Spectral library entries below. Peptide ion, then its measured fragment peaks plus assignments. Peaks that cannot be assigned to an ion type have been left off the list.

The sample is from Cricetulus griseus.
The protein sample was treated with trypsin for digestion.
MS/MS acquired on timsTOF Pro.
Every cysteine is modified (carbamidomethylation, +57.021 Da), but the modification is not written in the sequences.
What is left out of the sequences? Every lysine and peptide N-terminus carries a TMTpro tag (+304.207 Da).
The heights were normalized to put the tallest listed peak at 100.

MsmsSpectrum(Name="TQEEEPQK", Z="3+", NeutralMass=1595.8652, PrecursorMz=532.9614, mz=np.array([663.362,451.320,579.379,676.430,562.350,406.262,102.056,792.405,635.369,764.410,506.325,305.217,378.266,646.342,903.438]), relInt=np.array([100,72,70,67,51,50,44,40,31,22,20,16,10,6,6]), ann=["b3","y1","y2","y3","y2-17","b1","imm(E)","b4","a3","a4","a2","tag ion","a1","b3-17","b5-18"])
Est. probability: 99%